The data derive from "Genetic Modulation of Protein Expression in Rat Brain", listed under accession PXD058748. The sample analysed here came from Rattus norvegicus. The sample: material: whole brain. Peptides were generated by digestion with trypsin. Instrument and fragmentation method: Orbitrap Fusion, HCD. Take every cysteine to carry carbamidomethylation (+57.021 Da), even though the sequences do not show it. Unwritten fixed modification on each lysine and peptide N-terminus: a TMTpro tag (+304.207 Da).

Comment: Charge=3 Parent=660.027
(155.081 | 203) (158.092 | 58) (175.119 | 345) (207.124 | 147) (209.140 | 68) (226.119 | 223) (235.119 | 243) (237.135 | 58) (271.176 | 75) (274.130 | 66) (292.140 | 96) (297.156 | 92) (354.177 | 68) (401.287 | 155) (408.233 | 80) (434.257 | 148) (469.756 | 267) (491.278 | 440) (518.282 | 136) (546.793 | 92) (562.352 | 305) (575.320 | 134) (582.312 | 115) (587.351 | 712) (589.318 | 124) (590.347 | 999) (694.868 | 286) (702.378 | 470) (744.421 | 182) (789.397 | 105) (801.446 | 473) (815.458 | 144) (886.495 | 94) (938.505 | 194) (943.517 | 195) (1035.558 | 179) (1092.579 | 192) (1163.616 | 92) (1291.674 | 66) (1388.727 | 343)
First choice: EGVPGAAGPHVDGELLR 99%
Matched intensity: 97%
Protein: GRIP1-associated protein 1 (Gripap1, Q9JHZ4)
Fragment matches: 155.08 -> internal-PG; 158.09 -> y1-NH3; 175.12 -> y1; 207.12 -> internal-PH-CO; 209.14 -> internal-HV-CO; 226.12 -> internal-PGA; 235.12 -> internal-PH; 237.14 -> internal-HV; 271.18 -> y2-NH3; 292.14 -> internal-GPH; 297.16 -> internal-PGAA; 354.18 -> internal-PGAAG; 401.29 -> y3; 434.26 -> b1; 469.76 -> y8(2+); 491.28 -> b2; 518.28 -> y9(2+); 546.79 -> y10(2+); 562.35 -> a3; 582.31 -> y11(2+); 587.35 -> y5; 589.32 -> b10(2+); 590.35 -> b3; 694.87 -> y14(2+); 702.38 -> y6; 744.42 -> b5; 789.40 -> b14(2+); 801.45 -> y7; 815.46 -> b6; 886.50 -> b7; 938.51 -> y8; 943.52 -> b8; 1035.56 -> y9; 1092.58 -> y10; 1163.62 -> y11; 1291.67 -> y13; 1388.73 -> y14